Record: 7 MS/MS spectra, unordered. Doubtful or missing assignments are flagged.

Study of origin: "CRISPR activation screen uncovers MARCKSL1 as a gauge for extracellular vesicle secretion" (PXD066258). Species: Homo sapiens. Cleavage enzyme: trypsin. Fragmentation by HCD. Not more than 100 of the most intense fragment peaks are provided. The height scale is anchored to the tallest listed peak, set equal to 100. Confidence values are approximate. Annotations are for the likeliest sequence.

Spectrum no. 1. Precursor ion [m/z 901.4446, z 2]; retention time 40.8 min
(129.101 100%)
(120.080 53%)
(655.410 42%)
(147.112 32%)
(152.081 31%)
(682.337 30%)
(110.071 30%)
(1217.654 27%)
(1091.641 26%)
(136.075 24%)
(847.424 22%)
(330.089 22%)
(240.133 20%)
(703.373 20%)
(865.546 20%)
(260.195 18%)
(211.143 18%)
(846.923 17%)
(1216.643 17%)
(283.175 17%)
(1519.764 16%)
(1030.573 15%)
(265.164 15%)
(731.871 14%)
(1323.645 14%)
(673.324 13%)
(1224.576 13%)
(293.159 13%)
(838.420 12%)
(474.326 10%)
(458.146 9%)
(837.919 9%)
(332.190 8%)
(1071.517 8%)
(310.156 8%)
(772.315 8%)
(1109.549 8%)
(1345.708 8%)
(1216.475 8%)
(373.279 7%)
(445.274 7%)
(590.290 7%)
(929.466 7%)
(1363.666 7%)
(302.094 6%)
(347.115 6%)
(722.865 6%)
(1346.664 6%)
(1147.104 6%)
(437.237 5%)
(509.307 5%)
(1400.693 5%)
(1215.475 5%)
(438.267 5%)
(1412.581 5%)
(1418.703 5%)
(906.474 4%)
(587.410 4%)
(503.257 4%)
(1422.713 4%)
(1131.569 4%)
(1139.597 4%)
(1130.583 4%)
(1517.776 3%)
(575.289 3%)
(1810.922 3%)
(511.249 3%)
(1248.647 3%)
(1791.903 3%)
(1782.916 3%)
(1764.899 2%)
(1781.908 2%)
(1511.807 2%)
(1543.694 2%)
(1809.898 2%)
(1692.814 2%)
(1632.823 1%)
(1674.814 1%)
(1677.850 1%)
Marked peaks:
129.10 → y1-H2O
147.11 → y1
260.20 → y2
302.09 → a2
330.09 → b2
373.28 → y3
458.15 → b3
474.33 → y4
587.41 → y5
772.32 → b5
1030.57 → y9
1215.48 → b9
1216.48 → b9 iso1
1216.64 → y10
1412.58 → b11-NH3
First choice: C[Pyro-carbamidomethyl]WQKWEDAQITLLK
Probability: 0.75
Other contenders: none found

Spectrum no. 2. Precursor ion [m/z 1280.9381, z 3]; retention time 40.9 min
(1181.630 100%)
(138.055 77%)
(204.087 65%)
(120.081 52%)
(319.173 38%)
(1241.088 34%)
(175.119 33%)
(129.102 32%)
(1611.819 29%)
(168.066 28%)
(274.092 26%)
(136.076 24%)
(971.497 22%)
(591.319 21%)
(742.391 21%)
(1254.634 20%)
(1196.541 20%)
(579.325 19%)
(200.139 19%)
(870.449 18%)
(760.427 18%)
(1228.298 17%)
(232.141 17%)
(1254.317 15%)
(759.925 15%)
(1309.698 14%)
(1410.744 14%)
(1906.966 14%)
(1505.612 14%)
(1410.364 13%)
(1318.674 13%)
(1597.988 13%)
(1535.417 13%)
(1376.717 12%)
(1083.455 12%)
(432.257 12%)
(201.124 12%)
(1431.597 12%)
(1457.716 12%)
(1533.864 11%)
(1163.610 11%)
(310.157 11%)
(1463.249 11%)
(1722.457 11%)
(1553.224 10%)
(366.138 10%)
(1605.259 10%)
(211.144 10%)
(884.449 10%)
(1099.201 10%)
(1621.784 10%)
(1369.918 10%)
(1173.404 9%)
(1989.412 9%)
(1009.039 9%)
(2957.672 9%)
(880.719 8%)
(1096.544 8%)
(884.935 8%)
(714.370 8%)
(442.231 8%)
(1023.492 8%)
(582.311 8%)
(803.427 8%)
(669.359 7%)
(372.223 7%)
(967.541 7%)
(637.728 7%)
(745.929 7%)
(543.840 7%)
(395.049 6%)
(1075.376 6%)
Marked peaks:
120.08 → imm F
136.08 → imm Y
175.12 → y1
232.14 → y2
319.17 → y3
432.26 → y4
579.33 → y5
582.31 → y10-H2O++
591.32 → y10++
742.39 → y6
870.45 → y7
971.50 → y8
1163.61 → y10-H2O
1181.63 → y10
1309.70 → y11
1410.74 → y12
1611.82 → y14
First choice: GATGLSNLGNTC[Carbamidomethyl]FM[Oxidation]NSSIQC[Carbamidomethyl]VSNTQPLTQYFISGR selected as M+1
Probability: 0.65
Other contenders: GATGLSNLGN[Deamidated]TC[Carbamidomethyl]FM[Oxidation]NSSIQC[Carbamidomethyl]VSNTQPLTQYFISGR 0.10; GATGLSNLGNTC[Carbamidomethyl]FM[Oxidation]N[Deamidated]SSIQC[Carbamidomethyl]VSNTQPLTQYFISGR 0.10

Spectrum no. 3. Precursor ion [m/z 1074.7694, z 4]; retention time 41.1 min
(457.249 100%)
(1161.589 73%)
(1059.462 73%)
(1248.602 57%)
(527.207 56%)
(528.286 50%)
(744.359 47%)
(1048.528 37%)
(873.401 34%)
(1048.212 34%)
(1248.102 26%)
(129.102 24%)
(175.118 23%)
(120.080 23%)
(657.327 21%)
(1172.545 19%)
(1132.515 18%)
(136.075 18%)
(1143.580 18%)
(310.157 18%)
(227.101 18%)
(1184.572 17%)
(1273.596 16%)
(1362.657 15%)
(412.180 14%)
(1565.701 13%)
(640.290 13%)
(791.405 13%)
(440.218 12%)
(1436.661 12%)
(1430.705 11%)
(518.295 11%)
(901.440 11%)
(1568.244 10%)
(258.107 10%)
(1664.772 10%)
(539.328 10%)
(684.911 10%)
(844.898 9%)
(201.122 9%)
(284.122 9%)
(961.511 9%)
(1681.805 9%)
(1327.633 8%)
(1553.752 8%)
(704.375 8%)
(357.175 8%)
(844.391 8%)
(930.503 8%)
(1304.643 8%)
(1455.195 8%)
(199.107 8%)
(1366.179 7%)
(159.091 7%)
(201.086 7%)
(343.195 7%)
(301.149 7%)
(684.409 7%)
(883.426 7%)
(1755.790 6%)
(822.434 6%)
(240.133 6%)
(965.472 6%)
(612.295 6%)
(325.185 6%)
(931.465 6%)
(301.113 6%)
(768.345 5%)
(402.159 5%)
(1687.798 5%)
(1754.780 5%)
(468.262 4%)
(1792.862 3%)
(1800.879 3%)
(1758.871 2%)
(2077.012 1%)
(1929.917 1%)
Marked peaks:
120.08 → imm F
136.08 → imm Y
159.09 → imm W
175.12 → y1
199.11 → internal-PE-CO
201.09 → b2
201.12 → internal-LS
227.10 → internal-PE
258.11 → b3
284.12 → internal-PEG
357.18 → internal-DIGA
440.22 → b5-H2O
457.25 → y4
518.30 → internal-KEFL
528.29 → y5
657.33 → y6
744.36 → y7
844.90 → b15++
873.40 → y8
883.43 → b8-H2O
901.44 → b8
965.47 → b18++
1059.46 → y10
1143.58 → b10-H2O
1161.59 → b10
1172.55 → y11
1248.10 → y23++
1248.60 → y23++ iso1
1273.60 → y12
1304.64 → y24++
1366.18 → b25++
1430.71 → b26++
1436.66 → y13
1455.20 → y27++
1553.75 → b28-H2O++
1565.70 → y14
1568.24 → y29++
1664.77 → y15
1792.86 → y16
1929.92 → b18
First choice: EAGLSWKEFLPEGQ[Deamidated]DIGAFVAEQKVEYTLGEESEAPGQR
Probability: 0.40
Other contenders: EAGLSWKEFLPEGQDIGAFVAEQ[Deamidated]KVEYTLGEESEAPGQR 0.40

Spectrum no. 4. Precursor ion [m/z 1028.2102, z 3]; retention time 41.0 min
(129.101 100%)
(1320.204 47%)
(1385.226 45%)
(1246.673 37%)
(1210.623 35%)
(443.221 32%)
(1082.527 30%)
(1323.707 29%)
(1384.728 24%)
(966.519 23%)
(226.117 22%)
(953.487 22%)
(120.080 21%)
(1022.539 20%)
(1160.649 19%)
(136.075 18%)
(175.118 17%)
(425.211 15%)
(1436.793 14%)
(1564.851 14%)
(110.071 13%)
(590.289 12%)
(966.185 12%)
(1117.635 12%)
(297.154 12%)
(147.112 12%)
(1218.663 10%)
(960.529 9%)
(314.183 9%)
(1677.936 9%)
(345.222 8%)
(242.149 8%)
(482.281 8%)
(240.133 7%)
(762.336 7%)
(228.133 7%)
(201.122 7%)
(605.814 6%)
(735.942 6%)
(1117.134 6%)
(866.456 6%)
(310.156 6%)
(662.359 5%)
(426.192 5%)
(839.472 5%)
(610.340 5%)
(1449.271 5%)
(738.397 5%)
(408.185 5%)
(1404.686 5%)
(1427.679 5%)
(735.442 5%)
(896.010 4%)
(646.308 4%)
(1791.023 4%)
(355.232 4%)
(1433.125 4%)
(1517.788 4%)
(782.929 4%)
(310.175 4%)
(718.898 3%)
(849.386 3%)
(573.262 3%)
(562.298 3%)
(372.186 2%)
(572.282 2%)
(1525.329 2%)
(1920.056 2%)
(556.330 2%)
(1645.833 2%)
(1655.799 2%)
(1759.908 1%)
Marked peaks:
110.07 → imm H
120.08 → imm F
175.12 → y1
201.12 → internal-SL
242.15 → internal-LQ
297.15 → b3-NH3
314.18 → b3
345.22 → y3
355.23 → internal-ILQ
372.19 → internal-NKE
425.21 → b4-H2O
426.19 → b4-NH3
443.22 → b4
482.28 → y4
562.30 → a5
572.28 → b5-H2O
573.26 → b5-NH3
590.29 → b5
605.81 → y10++
610.34 → y5
646.31 → b12++
662.36 → y11++
718.90 → y12++
738.40 → y6
762.34 → b7
782.93 → y13++
839.47 → y14++
866.46 → y7
896.01 → y15++
953.49 → y8
960.53 → y16++
966.19 → y25+++
966.52 → y25+++ iso1
1082.53 → y9
1117.13 → y19++
1117.64 → y19++ iso1
1160.65 → y20++
1210.62 → y10
1246.67 → y22++
1320.20 → y23++
1323.71 → y11
1384.73 → y24++
1385.23 → y24++ iso1
1404.69 → b13
1436.79 → y12
1517.79 → b14
1564.85 → y13
1645.83 → b15
1677.94 → y14
1791.02 → y15
1920.06 → y16
First choice: ANKEFGDSLSLEILQIIKESQQQHGLR selected as M+1
Probability: 0.99
Other contenders: none found
Modified residues: none
Molecular formula: C134H221N39O44
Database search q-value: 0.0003
Taxon: Homo sapiens

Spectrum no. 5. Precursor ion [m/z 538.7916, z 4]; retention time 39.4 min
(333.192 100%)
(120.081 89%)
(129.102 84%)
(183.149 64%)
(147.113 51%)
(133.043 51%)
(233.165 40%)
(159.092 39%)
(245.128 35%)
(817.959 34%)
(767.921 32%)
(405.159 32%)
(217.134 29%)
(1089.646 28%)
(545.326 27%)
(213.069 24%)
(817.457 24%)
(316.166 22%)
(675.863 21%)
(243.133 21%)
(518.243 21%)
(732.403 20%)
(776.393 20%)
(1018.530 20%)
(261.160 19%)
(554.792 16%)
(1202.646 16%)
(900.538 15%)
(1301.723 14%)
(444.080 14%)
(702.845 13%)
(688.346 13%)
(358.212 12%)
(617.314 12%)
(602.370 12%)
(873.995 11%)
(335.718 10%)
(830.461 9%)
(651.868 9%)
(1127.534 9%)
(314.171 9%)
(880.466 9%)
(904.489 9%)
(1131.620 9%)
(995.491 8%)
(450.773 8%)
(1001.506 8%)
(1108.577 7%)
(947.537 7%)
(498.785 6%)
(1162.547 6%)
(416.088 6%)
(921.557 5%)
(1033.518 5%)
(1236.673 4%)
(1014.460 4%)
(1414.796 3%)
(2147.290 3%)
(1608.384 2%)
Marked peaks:
120.08 → imm F
129.10 → y1-H2O
133.04 → a1
147.11 → y1
159.09 → imm W
217.13 → internal-PF-CO
233.17 → internal-FI-CO
245.13 → internal-PF
261.16 → internal-FI
316.17 → y2-NH3
333.19 → y2
358.21 → internal-PFI
405.16 → b3
518.24 → b4
554.79 → y8++
617.31 → b5
675.86 → y10++
688.35 → b6
732.40 → y11++
767.92 → y12++
817.46 → y13++
817.96 → y13++ iso1
874.00 → y14++
880.47 → y6
947.54 → y15++
995.49 → y7
1108.58 → y8
1236.67 → y9
First choice: C[Carbamidomethyl]PFIVALNKIDRLYDWK selected as M+1
Probability: 0.99
Other contenders: none found
Modified residues: carbamidomethylation on C1
Molecular formula: C101H155N25O25S
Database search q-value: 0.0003
Taxon: Homo sapiens

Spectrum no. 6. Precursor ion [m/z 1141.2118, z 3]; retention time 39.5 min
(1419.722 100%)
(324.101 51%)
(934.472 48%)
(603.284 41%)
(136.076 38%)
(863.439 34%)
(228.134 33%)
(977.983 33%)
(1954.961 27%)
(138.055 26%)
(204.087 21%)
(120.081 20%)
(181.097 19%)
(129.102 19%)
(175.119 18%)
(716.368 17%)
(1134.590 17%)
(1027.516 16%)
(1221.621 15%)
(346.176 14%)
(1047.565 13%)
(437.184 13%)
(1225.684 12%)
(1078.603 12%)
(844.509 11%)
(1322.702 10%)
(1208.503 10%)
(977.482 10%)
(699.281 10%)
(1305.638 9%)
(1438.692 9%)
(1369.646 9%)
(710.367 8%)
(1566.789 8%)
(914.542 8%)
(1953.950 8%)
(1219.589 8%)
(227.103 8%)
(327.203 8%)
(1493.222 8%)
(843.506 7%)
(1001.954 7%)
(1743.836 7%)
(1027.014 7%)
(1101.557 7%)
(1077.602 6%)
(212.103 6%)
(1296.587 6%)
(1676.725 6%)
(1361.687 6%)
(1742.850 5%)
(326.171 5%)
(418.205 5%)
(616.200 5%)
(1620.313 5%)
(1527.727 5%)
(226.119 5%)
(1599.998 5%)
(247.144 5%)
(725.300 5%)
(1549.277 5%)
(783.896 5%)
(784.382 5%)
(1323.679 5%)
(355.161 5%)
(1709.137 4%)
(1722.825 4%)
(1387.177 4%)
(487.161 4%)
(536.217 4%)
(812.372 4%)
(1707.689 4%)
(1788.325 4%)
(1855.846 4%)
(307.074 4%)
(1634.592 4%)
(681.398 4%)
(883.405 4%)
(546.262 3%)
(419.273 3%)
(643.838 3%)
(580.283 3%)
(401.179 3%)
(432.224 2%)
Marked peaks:
120.08 → imm F
136.08 → imm Y
175.12 → y1
324.10 → b2
346.18 → internal-FPT
401.18 → y3-NH3
418.21 → y3
432.22 → y7++
437.18 → b3
536.22 → internal-C[Carbamidomethyl]IFD
546.26 → y4
603.28 → y5
699.28 → b5
710.37 → y13++
716.37 → y6
783.90 → y14++
812.37 → b6
863.44 → y7
883.41 → b7
934.47 → y8
1001.95 → b17++
1047.57 → y9
1134.59 → y10
1219.59 → y22++
1221.62 → y11
1305.64 → y24++
1369.65 → b12
1419.72 → y13
1438.69 → b26++
1493.22 → y27++
1566.79 → y14
1855.85 → b16
First choice: YC[Carbamidomethyl]IFDLATGKAEQEN[Deamidated]NFPTSSIAFLGQNER
Probability: 0.45
Other contenders: YC[Carbamidomethyl]IFDLATGKAEQENN[Deamidated]FPTSSIAFLGQNER 0.30; YC[Carbamidomethyl]IFDLATGKAEQ[Deamidated]ENNFPTSSIAFLGQNER 0.15
Taxon: Homo sapiens

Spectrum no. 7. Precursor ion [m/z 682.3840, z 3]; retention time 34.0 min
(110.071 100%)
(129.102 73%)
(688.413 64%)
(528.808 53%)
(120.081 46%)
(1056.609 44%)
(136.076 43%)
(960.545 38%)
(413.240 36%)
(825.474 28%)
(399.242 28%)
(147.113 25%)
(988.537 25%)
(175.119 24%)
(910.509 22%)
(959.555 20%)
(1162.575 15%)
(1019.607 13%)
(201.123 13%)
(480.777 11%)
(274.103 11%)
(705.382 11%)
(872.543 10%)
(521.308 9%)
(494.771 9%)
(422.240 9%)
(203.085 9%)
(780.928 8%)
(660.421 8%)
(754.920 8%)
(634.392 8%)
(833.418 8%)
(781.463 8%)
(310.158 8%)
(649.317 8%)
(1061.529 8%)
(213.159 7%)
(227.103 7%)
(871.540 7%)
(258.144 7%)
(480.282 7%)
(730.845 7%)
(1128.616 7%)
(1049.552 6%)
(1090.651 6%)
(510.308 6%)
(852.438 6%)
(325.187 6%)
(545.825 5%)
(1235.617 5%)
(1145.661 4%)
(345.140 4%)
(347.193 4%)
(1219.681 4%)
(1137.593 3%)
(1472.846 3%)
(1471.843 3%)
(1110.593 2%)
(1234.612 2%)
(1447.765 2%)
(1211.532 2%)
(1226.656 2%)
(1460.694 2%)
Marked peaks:
110.07 → imm H
120.08 → imm F
129.10 → y1-H2O
136.08 → imm Y
147.11 → y1
213.16 → internal-LV
258.14 → y2-H2O
325.19 → internal-PVQ
413.24 → b7++
422.24 → internal-PPVQ
480.28 → y8++
494.77 → b8++
521.31 → internal-PPVQV
528.81 → y9++
634.39 → internal-PPVQVL
660.42 → a6
688.41 → b6
705.38 → b12++
754.92 → b13++
825.47 → b7
959.56 → y8
960.55 → a8
988.54 → b8
1056.61 → y9
1219.68 → y10
First choice: FRTLVAHYPPVQVLFEK selected as M+1
Probability: 0.90
Other contenders: none found
Modified residues: none
Molecular formula: C99H150N24O23
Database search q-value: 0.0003
Taxon: Homo sapiens